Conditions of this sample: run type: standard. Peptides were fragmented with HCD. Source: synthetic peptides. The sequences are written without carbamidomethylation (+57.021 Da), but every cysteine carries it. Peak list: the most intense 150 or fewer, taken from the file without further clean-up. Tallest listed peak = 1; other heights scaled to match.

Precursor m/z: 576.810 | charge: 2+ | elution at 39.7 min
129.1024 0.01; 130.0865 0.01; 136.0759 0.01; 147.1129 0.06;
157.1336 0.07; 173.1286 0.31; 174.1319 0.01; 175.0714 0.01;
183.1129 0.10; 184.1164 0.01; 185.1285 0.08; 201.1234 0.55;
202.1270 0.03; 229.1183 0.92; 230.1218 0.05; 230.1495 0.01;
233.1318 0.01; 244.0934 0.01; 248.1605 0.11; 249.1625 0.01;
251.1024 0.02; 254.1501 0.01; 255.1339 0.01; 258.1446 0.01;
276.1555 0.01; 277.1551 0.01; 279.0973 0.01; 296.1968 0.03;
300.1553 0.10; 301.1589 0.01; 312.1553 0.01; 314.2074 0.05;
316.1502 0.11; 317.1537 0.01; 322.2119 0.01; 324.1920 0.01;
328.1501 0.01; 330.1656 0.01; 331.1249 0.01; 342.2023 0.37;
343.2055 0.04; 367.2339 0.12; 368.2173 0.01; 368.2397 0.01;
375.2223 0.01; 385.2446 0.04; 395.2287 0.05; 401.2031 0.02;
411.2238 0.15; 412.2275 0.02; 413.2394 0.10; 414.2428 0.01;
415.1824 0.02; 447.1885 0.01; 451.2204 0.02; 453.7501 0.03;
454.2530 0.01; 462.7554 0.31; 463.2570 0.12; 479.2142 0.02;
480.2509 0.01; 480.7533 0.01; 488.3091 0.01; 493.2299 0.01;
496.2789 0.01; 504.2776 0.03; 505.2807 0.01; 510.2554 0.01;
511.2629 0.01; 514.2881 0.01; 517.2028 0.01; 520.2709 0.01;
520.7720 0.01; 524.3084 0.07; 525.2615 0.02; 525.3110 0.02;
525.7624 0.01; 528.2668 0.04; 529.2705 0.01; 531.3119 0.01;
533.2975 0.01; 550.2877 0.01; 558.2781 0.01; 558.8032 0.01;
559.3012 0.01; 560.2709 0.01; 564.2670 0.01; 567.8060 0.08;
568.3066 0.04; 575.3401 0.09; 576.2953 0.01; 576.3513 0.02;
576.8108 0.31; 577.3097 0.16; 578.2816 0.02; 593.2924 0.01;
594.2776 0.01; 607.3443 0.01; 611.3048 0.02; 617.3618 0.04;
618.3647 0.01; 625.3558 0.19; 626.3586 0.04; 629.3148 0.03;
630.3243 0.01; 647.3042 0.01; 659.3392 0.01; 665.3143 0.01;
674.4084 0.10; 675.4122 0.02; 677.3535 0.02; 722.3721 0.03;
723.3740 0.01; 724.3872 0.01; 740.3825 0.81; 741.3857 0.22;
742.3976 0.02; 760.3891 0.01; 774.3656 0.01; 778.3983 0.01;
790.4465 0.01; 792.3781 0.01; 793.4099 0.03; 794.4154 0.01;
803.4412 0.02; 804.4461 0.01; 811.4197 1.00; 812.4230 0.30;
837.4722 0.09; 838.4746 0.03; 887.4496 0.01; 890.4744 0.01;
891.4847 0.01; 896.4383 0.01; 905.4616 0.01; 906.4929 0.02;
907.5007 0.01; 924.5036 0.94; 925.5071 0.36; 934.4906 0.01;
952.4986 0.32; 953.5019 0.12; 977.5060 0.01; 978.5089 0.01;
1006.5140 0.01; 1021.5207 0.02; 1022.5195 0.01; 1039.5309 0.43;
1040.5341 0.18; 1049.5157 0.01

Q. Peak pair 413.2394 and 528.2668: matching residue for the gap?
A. Gap 115.0274: aspartate (D), residue mass 115.0269.

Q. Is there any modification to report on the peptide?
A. No, none to report.

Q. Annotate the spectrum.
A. 811.42 y7 | 924.50 y8 | 229.12 b2 | 740.38 y6 | 201.12 a2 | 1039.53 y9 | 342.20 b3 | 925.51 y8 13C | 462.76 y8++ | 576.81 p++ | 812.42 y7 13C | 741.39 y6 13C | 625.36 y5 | 1040.53 y9 13C | 577.31 p++ 13C | 411.22 y3 | 463.26 y8++ 13C | 248.16 y2 | 413.24 b4 | 300.16 DLA internal | 567.81 p-H2O++ | 185.13 LA internal | 524.31 y4 | 157.13 LA-CO internal | 147.11 y1 | 230.12 b2 13C | 314.21 a3 | 395.23 b4-H2O | 385.24 a4 | 626.36 y5 13C | 568.31 p-H2O++ 13C | 343.21 b3 13C | 528.27 b5 | 202.13 a2 13C | 629.31 b6 | 453.75 y8-H2O++ | 722.37 y6-H2O | 793.41 y7-H2O | 906.49 y8-H2O | 1021.52 y9-H2O | 412.23 y3 13C | 415.18 DLAD internal | 611.30 b6-H2O | 401.20 LADT internal | 525.31 y4 13C | 905.46 b8 | 724.39 b7-H2O | 414.24 b4 13C | 129.10 y1-H2O | 249.16 y2 13C | 130.09 y1-NH3 | 510.26 b5-H2O | 1022.52 y9-H2O 13C | 324.19 b3-H2O | 230.15 y2-H2O | 520.27 y9++ | 454.25 y8-H2O++ 13C | 978.51 a9 | 330.17 DTL internal | 493.23 DTLY internal | 907.50 y8-H2O 13C | 723.37 y6-H2O 13C | 136.08 immonium Y | 301.16 DLA internal 13C | 277.16 LY internal | 1006.51 b9 | 529.27 b5 13C | 887.45 b8-H2O | 794.42 y7-H2O 13C | 607.34 y5-H2O | 312.16 DTL-H2O internal | 520.77 y9++ 13C | 511.26 b5-H2O 13C

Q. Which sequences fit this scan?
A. LDLADTLYTK
Match probability: 99%

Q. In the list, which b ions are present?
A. b2, b3, b4, b5, b6, b8 and b9.

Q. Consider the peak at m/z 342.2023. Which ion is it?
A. m/z 342.2023 = b3; the first 3 residues (LDL), charge 1+.